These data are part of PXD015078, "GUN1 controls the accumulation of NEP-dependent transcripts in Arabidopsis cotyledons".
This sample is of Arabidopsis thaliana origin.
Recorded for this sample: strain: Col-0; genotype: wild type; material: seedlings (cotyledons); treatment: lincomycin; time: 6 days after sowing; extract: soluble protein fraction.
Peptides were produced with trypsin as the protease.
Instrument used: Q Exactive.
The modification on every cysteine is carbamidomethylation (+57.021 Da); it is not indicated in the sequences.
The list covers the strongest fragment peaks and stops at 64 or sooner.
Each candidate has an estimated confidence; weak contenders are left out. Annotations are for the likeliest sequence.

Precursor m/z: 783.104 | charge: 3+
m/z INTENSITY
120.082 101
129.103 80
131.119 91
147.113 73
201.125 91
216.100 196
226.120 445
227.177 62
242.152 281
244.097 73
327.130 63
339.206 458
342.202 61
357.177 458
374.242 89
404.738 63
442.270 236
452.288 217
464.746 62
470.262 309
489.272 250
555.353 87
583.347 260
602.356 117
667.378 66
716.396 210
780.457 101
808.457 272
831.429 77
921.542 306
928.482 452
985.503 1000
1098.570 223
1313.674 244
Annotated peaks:
y1-H2O	129.103
y1	147.113
internal IS	201.125
internal SQ	216.100
internal PQ	226.120
internal IL	227.177
b2	242.152
internal PDN	327.130
internal LPQ	339.206
internal DIL	342.202
b3	357.177
y3	374.242
a4	442.270
internal ILPQ	452.288
y8++	464.746
b4	470.262
y4	489.272
a5	555.353
b5	583.347
y5	602.356
internal PQIISQ	667.378
y6	716.396
b7	808.457
y7	831.429
b8	921.542
y8	928.482
y9	985.503
y10	1098.570
y12	1313.674
Candidate sequences:
1) LQDILPQIISQLGPDNLDNLK (confidence 99%)
Modified residues: none; Molecular formula: C104H175N27O34; Calculated monoisotopic mass: 2346.2795 Da; Cleavages seen: 16 of 20; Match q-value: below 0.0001; Species: Arabidopsis thaliana; Precursor neutral mass: 2346.290 Da; Order not shown by the fragments: L1-Q2, P6-Q7, S10-Q11, N19-L20